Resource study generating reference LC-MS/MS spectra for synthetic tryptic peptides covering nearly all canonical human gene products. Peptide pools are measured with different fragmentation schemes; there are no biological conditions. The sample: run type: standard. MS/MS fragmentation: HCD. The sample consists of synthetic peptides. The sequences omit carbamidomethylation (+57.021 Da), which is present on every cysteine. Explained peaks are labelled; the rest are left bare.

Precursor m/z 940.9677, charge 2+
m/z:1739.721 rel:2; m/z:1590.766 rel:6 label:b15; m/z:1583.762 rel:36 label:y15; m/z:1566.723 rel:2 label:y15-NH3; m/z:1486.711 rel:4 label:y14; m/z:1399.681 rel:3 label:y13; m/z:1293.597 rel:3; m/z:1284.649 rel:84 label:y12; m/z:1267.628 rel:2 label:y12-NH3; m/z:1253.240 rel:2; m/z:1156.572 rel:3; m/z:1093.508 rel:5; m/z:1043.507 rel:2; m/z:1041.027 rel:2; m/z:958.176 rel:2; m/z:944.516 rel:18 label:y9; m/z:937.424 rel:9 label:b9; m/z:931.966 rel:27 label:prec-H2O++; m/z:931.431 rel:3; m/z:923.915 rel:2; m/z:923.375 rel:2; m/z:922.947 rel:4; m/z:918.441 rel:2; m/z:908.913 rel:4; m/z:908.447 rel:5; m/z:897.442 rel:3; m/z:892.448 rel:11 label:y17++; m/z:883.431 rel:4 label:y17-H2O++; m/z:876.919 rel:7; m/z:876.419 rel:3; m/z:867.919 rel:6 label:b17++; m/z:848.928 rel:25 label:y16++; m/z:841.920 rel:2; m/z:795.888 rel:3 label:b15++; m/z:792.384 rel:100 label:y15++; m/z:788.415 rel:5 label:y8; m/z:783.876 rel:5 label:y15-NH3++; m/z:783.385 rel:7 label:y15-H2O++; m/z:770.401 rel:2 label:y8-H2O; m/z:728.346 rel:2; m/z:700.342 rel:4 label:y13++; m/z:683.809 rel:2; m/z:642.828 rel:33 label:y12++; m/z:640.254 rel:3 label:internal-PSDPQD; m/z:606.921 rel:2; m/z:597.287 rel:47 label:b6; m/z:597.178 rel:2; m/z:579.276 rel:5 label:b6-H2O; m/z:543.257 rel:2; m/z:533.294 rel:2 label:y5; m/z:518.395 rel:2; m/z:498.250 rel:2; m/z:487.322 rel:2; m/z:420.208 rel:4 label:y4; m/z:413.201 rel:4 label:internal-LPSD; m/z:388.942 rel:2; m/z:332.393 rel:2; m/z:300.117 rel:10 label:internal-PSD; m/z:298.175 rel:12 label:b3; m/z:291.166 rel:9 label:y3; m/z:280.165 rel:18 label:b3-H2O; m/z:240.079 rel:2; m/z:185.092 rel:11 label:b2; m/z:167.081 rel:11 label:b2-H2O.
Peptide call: PSLPSDPQDRPGTLEGSK
Reliability: very high
Other contenders: -
Modifications: none | Molecular formula: C79H129N23O30 | Precursor mass error: -3.6 ppm | Bonds covered: 12 of 17 | Order not fixed by the main ion series: P7-D9, P11-T13, G16-S17